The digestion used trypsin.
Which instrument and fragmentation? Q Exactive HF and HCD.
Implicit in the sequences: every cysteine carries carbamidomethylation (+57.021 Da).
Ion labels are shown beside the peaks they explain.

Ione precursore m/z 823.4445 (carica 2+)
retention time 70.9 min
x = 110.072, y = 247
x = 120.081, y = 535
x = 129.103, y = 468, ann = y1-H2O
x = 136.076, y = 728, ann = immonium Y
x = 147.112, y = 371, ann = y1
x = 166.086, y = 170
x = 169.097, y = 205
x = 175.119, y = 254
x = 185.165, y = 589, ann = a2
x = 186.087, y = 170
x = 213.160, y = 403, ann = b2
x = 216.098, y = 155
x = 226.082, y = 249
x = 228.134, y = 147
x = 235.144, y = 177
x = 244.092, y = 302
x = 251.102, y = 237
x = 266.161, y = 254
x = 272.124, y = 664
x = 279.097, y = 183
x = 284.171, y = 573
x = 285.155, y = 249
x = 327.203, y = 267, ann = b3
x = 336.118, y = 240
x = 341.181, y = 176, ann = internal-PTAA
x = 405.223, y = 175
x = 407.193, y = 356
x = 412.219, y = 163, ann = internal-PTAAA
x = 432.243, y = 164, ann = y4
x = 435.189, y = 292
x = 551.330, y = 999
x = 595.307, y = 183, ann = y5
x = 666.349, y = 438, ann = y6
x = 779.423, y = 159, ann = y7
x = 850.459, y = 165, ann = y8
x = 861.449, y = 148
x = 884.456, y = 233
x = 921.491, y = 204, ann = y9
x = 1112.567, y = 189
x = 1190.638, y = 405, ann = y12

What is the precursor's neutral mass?
It is 1644.874 Da, since (m/z − 1.00728) × 2 gives that value.

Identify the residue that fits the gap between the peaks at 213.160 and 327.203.
Observed difference: 114.043. Matching residue: asparagine (N). Residue mass: 114.043.

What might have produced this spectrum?
VINEPTAAAIAYGLDK (prob. 99%)

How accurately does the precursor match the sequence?
Calc. m/z 823.4434, error +1.3 ppm.

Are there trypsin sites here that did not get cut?
No missed cleavages.